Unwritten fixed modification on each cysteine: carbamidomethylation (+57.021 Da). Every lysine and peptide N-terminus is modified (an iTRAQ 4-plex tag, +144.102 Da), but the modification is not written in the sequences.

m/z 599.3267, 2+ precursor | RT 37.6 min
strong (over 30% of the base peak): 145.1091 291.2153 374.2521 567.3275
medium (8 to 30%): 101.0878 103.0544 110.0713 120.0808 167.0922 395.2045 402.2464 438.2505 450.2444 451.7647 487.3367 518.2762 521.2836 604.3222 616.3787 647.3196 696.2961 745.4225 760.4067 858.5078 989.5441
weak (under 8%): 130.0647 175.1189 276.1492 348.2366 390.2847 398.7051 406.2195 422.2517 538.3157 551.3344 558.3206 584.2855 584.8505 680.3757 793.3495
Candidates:
* MLEEIM(ox)K (confident, 99%)
Mods: oxidation on M6 | Precursor mass error: -0.0 ppm | Backbone bonds with an ion: 5 of 6 | Taxon: Homo sapiens | Neutral mass: 1196.639 Da
Interpreted peaks: 145.1091 whole tag | 276.1492 b1 | 291.2153 y1 | 374.2521 y2-64 | 438.2505 y2 | 487.3367 y3-64 | 518.2762 b3 | 551.3344 y3 | 567.3275 p-64(2+) | 616.3787 y4-64 | 647.3196 b4 | 680.3757 y4 | 745.4225 y5-64 | 760.4067 b5 | 858.5078 y6-64

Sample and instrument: The origin of the sample is Homo sapiens. Recorded for this sample: material: brain vessel tissue; groups in itraq mix: control and three intracranial aneurysm subgroups (pooled). The digestion used trypsin. Fragmentation was carried out by HCD, with LTQ Orbitrap as the instrument.